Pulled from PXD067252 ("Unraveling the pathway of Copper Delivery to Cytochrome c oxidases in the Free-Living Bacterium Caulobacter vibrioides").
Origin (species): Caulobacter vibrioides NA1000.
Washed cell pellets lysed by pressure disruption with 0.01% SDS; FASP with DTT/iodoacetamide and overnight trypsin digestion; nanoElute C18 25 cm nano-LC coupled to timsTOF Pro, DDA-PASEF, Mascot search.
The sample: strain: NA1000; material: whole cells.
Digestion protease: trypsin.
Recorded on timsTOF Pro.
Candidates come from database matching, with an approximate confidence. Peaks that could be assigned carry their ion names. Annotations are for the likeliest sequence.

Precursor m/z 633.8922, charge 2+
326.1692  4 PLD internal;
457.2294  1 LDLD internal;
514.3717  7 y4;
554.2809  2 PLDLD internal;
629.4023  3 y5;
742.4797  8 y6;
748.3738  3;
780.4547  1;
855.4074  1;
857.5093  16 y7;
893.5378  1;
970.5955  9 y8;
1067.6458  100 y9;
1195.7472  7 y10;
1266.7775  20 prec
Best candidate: AKPLDLDLLLR
P(correct): 0.99
Calculated monoisotopic mass: 1265.7707 Da
Mass error: -0.7 ppm
Matched intensity: 97%
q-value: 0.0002
Taxon: Caulobacter vibrioides
Neutral mass: 1265.770 Da
Cleavage: one end was not made by the enzyme
Residues whose order the peaks leave open: L8-R11